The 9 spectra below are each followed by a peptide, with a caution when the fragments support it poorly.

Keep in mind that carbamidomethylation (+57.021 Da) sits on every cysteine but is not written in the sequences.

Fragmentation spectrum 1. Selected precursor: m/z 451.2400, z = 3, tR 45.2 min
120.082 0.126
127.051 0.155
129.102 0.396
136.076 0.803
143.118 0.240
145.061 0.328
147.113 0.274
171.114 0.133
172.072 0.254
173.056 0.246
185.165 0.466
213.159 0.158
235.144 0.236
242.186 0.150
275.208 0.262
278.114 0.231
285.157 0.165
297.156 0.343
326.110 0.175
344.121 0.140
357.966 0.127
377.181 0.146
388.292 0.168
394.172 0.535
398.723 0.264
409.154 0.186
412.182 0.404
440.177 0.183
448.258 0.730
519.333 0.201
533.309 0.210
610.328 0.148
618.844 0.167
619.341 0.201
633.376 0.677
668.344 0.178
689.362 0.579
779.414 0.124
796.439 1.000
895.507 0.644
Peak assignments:
mz,ion
147.113,y1
275.208,y2
388.292,y3
519.333,y4
633.376,y5
796.439,y6
398.723,y6^2
895.507,y7
448.258,y7^2
533.309,y9^2
618.844,y11^2
173.056,b2
344.121,b4
129.102,y1-18
779.414,y6-17
610.328,y11-17^2
326.110,b4-18
440.177,b5-17
145.061,a2
143.118,int GI-28
171.114,int GI
172.072,int GN
185.165,int IV-28
213.159,int IV
242.186,int LK
278.114,int YN
285.157,int NGI
377.181,int VYN
409.154,int YNM
136.076,immonium Y
619.341,y11^2 M+1
Sequence: DGNGIVYNMLKK 0.99
Modified residues: none
Calculated monoisotopic mass: 1350.6966 Da
Precursor mass error: +1.2 ppm
Backbone bonds with an ion: 11 of 11
Neutral mass: 1350.698 Da

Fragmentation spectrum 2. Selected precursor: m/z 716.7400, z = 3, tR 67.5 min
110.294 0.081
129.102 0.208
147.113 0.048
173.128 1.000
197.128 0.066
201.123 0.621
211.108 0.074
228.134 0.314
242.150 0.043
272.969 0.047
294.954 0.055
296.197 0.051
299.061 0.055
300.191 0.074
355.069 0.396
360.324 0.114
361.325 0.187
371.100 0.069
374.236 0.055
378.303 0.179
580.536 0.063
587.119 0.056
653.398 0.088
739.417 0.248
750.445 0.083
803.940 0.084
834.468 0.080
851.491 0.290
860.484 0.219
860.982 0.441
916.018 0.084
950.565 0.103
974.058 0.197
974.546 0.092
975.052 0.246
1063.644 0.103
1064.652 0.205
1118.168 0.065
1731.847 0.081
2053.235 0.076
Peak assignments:
mz,ion
147.113,y1
374.236,y3
750.445,y6
851.491,y7
950.565,y8
1063.644,y9
653.398,y11^2
739.417,y13^2
803.940,y14^2
860.484,y15^2
974.058,y17^2
201.123,b2
300.191,b3
129.102,y1-18
834.468,y7-17
916.018,y16-17^2
173.128,a2
228.134,int VQ
242.150,int QL
860.982,y15^2 M+1
1064.652,y9 M+1
Sequence: TVVQLEGDNKLVTTFKNIK as its M+1 isotope 0.90
Modified residues: none
Calculated monoisotopic mass: 2146.1998 Da
Backbone bonds with an ion: 12 of 18
Neutral mass: 2147.198 Da (M+1 peak)

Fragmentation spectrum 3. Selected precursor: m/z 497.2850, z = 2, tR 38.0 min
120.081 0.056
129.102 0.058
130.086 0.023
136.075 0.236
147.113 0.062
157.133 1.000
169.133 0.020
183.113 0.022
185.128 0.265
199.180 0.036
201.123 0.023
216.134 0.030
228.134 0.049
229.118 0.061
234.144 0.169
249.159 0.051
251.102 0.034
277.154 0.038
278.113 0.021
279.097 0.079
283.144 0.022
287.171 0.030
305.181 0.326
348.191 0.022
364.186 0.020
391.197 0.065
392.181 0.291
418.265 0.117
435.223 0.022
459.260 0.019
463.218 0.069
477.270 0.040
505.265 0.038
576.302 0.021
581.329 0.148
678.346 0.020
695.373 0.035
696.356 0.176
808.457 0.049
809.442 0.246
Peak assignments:
mz,ion
147.113,y1
234.144,y2
305.181,y3
418.265,y4
581.329,y5
696.356,y6
809.442,y7
185.128,b2
576.302,b5
129.102,y1-18
130.086,y1-17
216.134,y2-18
287.171,y3-18
201.123,y4-17^2
678.346,y6-18
157.133,a2
229.118,int LN[Deamidated]
249.159,int YI-28
251.102,int N[Deamidated]Y-28
277.154,int YI
279.097,int N[Deamidated]Y
348.191,int YIA
392.181,int LN[Deamidated]Y
435.223,int YIAS
463.218,int N[Deamidated]YIA
505.265,int ILN[Deamidated]Y
136.075,immonium Y
Sequence: AILN[Deamidated]YIASK 0.99
Modified residues: deamidation on N4
Calculated monoisotopic mass: 992.5542 Da
Precursor mass error: +1.2 ppm
Backbone bonds with an ion: 7 of 8
Neutral mass: 992.555 Da

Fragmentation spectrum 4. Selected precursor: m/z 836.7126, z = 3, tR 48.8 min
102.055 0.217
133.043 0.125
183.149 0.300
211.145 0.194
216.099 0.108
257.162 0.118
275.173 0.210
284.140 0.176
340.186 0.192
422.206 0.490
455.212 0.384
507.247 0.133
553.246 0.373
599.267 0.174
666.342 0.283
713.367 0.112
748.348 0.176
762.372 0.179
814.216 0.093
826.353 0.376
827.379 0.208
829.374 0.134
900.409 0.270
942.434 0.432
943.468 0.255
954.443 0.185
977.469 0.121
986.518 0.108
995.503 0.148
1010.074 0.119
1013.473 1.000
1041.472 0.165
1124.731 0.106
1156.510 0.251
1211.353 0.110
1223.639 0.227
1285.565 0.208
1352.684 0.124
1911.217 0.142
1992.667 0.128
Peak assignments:
mz,ion
275.173,y2
422.206,y3
553.246,y4
666.342,y5
826.353,y6
1041.472,y8
748.348,y12^2
211.145,b2
942.434,b7
1013.473,b8
257.162,y2-18
183.149,a2
216.099,int SQ
284.140,int PW
340.186,int PLE
455.212,int PLED
102.055,immonium E
133.043,immonium C(cam)
Sequence: LPWWETEAPLEDSQCLMM[Oxidation]QK 0.90
Modified residues: oxidation on M18
Calculated monoisotopic mass: 2507.1171 Da
Precursor mass error: -0.5 ppm
Backbone bonds with an ion: 9 of 19
Neutral mass: 2507.116 Da

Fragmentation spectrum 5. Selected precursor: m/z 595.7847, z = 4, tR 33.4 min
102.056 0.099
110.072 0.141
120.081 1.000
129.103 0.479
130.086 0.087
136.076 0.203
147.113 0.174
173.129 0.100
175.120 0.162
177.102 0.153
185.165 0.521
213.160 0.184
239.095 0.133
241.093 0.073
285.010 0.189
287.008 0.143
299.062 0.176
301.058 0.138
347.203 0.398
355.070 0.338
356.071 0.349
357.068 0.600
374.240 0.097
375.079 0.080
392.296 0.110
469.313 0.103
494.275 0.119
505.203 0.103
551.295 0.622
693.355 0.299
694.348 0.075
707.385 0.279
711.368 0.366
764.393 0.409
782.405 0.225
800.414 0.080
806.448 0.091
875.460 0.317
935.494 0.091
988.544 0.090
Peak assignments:
mz,ion
175.120,y1
347.203,y3
494.275,y4
551.295,y5
707.385,y7
806.448,y8
935.494,y9
213.160,b2
185.165,a2
102.056,immonium E
120.081,immonium F
136.076,immonium Y
Sequence: LVSSENFDDYM[Oxidation]KEVGVGFATR 0.90
Modified residues: oxidation on M11
Calculated monoisotopic mass: 2379.1053 Da
Precursor mass error: +1.9 ppm
Backbone bonds with an ion: 8 of 20
Neutral mass: 2379.110 Da

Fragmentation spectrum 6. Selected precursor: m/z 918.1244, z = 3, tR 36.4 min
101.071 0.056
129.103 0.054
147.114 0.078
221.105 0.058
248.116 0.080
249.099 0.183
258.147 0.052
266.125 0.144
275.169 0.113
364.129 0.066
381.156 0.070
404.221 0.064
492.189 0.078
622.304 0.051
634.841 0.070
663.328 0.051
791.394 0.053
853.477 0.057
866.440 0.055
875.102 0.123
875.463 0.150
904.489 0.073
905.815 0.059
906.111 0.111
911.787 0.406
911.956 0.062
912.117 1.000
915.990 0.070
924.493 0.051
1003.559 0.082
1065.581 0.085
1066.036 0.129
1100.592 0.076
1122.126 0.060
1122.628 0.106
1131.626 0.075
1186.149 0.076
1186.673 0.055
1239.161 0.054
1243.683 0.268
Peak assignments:
mz,ion
147.114,y1
275.169,y2
404.221,y3
663.328,y5
791.394,y6
634.841,y10^2
266.125,b2
381.156,b3
622.304,b5
129.103,y1-18
258.147,y2-17
248.116,b2-18
249.099,b2-17
364.129,b3-17
492.189,b4-17
101.071,a1
911.787,precursor-18^3
912.117,precursor-17^3
Sequence: QHDQLEAQKLEYHQVIQQMEQK as its M+1 isotope 0.80
Neutral mass: 2751.351 Da (M+1 peak)

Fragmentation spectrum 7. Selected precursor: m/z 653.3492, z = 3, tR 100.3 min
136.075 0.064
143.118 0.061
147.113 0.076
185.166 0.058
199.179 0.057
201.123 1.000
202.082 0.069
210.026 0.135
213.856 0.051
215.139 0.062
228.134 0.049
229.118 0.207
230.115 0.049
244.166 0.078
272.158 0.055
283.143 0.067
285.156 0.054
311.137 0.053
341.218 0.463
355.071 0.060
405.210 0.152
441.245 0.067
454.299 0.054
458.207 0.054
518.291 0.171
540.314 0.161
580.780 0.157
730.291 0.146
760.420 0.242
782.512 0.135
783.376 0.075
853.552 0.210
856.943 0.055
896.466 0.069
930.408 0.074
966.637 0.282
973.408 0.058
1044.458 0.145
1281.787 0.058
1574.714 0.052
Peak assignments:
mz,ion
147.113,y1
244.166,y2
341.218,y3
454.299,y4
782.512,y7
853.552,y8
966.637,y9
1281.787,y12
229.118,b2
201.123,a2
202.082,int NS
228.134,int LN
272.158,int LAS
Sequence: DLNSDMDSILASLKLPPK as its M+1 isotope 0.90
Modified residues: none
Calculated monoisotopic mass: 1956.0238 Da
Backbone bonds with an ion: 9 of 17
Neutral mass: 1957.026 Da (M+1 peak)

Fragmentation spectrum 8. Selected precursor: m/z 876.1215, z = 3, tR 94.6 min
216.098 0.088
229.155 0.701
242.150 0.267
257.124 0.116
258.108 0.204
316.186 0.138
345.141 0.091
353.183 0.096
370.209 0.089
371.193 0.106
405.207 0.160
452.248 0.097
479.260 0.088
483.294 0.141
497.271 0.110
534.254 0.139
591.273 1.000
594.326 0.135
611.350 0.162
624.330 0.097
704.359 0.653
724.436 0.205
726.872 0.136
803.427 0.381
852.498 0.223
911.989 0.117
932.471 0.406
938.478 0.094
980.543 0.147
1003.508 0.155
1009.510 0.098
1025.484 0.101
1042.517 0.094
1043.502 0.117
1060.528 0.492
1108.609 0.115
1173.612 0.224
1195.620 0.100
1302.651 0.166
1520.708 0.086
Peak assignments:
mz,ion
405.207,y3
534.254,y4
591.273,y5
704.359,y6
803.427,y7
932.471,y8
1060.528,y9
1173.612,y10
1302.651,y11
242.150,b3
483.294,b5
611.350,b6
724.436,b7
852.498,b8
980.543,b9
1108.609,b10
1042.517,y9-18
1043.502,y9-17
594.326,b6-17
216.098,int QS
257.124,int QQ
258.108,int QE
345.141,int SQE
353.183,int QEL-18
370.209,int LQQ
371.193,int QEL
Sequence: LGALQQLQQQSQELQEVLGETER as its M+1 isotope 0.90
Modified residues: none
Calculated monoisotopic mass: 2624.3406 Da
Backbone bonds with an ion: 16 of 22
Neutral mass: 2625.343 Da (M+1 peak)

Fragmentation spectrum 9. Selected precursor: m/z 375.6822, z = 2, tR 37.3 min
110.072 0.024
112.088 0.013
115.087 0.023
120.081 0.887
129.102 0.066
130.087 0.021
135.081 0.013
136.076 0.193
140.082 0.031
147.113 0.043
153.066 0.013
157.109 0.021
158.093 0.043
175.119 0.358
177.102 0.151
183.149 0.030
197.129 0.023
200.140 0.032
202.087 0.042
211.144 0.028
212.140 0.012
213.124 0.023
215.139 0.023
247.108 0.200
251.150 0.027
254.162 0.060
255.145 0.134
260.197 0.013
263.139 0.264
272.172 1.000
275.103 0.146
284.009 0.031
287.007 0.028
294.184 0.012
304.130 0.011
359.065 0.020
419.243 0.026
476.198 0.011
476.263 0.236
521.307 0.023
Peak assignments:
mz,ion
175.119,y1
272.172,y2
419.243,y3
476.263,y4
275.103,b2
157.109,y1-18
158.093,y1-17
254.162,y2-18
255.145,y2-17
247.108,a2
304.130,a3
112.088,immonium R-17
120.081,immonium F
136.076,immonium Y
Sequence: [Gln->pyro-Glu]-QYGFPR 0.95
Modified residues: cyclisation to pyroglutamate on the N-terminus
Calculated monoisotopic mass: 749.3497 Da
Precursor mass error: +0.2 ppm
Backbone bonds with an ion: 4 of 5
Neutral mass: 749.350 Da

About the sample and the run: Sample: Homo sapiens. Digest: trypsin. Fragmentation | HCD.